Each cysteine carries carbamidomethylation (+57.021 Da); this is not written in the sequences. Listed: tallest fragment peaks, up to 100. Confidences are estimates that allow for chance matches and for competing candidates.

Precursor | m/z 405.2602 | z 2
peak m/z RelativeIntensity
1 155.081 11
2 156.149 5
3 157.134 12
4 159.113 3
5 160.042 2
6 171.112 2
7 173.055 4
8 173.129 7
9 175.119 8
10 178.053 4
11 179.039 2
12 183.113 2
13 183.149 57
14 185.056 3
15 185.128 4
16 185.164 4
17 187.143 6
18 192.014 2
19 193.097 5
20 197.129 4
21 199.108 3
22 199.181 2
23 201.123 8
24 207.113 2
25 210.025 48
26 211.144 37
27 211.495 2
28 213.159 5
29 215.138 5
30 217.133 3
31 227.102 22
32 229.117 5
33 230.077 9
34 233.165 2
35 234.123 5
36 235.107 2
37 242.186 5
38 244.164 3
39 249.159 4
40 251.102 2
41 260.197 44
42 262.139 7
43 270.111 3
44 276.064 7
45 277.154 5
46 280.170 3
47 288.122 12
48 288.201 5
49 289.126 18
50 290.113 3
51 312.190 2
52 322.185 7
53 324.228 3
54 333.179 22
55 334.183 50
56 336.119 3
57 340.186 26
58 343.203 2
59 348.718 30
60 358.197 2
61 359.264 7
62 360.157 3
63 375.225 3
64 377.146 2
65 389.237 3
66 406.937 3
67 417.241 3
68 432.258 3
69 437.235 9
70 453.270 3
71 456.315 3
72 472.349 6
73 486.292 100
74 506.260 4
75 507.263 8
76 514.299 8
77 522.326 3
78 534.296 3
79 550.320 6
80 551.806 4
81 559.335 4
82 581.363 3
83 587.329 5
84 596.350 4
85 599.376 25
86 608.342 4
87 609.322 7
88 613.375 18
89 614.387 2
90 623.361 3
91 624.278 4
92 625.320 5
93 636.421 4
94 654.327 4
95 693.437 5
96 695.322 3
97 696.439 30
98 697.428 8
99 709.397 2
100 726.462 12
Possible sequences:
- LPLPEIK 98%
PTMs: none | Formula: C39H68N8O10 | Mass error: +0.0 ppm | Matched intensity: 39% | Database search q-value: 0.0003 | Measured neutral mass: 808.506 Da | Order not shown by the fragments: I6-K7
Annotation: 183.149 a_2+; 211.144 b_2+; 242.186 y_2-H2O+; 260.197 y_2+; 324.228 b_3+; 340.186 internal LPE; 348.718 y_6++; 389.237 y_3+; 437.235 internal PLPE; 453.270 internal LPEI; 486.292 y_4+; 522.326 a_5+; 550.320 b_5+; 581.363 y_5-H2O+; 599.376 y_5+

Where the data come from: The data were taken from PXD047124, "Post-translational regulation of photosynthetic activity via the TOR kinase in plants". The specimen is from Nicotiana benthamiana. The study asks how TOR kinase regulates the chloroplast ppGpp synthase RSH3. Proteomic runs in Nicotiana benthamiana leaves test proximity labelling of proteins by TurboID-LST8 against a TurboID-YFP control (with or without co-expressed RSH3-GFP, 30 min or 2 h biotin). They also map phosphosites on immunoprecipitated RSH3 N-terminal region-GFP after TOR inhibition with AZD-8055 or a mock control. Recorded for this sample: material: leaf; treatment: biotin labelling; extract: streptavidin enrichment of biotinylated proteins. The protease here was trypsin. For these measurements the instrument was Q Exactive and fragmentation was done by HCD.